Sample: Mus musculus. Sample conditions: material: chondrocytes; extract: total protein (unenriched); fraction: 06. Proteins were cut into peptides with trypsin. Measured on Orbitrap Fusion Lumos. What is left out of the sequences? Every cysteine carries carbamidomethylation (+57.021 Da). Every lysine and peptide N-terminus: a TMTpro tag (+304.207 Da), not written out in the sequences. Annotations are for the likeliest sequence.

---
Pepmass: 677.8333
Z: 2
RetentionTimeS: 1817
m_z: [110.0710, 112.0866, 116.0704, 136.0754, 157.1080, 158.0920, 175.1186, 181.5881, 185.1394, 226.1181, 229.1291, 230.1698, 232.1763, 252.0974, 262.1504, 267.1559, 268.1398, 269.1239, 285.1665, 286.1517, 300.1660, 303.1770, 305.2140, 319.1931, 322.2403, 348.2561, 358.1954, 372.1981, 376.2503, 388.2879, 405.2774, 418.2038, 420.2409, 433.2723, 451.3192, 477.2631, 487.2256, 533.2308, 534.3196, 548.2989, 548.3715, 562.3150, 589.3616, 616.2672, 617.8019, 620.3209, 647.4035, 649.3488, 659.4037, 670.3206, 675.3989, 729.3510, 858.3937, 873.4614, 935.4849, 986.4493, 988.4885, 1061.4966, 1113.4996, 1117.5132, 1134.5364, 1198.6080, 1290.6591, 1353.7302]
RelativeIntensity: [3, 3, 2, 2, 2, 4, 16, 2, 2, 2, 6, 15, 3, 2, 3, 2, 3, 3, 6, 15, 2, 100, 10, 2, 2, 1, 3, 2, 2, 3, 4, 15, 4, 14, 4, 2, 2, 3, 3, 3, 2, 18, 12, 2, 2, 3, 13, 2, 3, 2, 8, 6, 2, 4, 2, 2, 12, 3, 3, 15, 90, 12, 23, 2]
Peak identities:
175.1186	y1 +R
303.1770	y2 +Q
418.2038	y3 +D
533.2308	y4 +D
433.2723	b1 +Q
562.3150	b2 +E
675.3989	b3 +I
157.1080	y1-H2O
158.0920	y1-NH3
285.1665	y2-H2O
286.1517	y2-NH3
616.2672	y5-CH4SO
729.3510	y6-CH4SO
858.3937	y7-CH4SO
873.4614	b5-CH4SO
988.4885	b6-CH4SO
405.2774	a1
534.3196	a2
647.4035	a3
112.0866	imm(R-NH3)
305.2140	tag ion
Possible identities:
- QEIM[Oxidation]DDQR, firm, 99%
Mods: oxidation on M4
Formula: C48[13C]7H92N14[15N]2O21S
Calculated mass: 1353.6519 Da
Explained intensity: 50%
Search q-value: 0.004
Source protein: ESF1 homolog (Esf1, Q3V1V3)
Location: 5-12
Observed mass: 1353.652 Da
Stretches of unproven order: none